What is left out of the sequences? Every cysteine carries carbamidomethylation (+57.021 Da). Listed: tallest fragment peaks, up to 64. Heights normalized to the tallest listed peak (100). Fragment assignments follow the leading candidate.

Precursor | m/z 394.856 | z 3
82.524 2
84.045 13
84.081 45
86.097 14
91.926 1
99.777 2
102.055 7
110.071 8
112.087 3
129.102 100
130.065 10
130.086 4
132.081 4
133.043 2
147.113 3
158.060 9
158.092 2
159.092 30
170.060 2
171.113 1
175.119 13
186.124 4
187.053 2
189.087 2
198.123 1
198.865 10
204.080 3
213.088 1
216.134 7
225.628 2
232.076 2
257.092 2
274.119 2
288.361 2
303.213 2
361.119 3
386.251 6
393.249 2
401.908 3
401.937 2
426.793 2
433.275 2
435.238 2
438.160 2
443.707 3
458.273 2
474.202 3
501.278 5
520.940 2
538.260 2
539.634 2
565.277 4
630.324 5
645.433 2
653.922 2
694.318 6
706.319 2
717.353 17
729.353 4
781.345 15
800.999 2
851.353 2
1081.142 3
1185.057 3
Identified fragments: 175.119 = y(1) | 303.213 = y(2) | 225.628 = y(3)(2+) | 565.277 = y(4) | 694.318 = y(5) | 781.345 = y(6) | 216.134 = b(2) | 158.092 = y(1)-NH3 | 386.251 = y(3)-CH4SO | 501.278 = y(4)-CH4SO | 630.324 = y(5)-CH4SO | 717.353 = y(6)-CH4SO | 198.123 = b(2)-H2O | 84.045 = immonium E-H2O | 84.081 = immonium K-NH3 | 102.055 = immonium E | 112.087 = immonium R-NH3 | 159.092 = immonium W
Peptide: SKWSEDM[Oxidation]KR (0.98)
Elemental formula: C49H79N15O17S
Explained intensity: 43%
Cleavages seen: 7 of 8
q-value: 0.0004
From protein: Putative heat shock protein (G4V8X9)
Order not fixed by the main ion series: S1-K2

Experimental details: Species of origin: Schistosoma mansoni. Conditions of this sample: material: esophageal fragment; time: adult, 45 days after mouse infection. Protease: trypsin.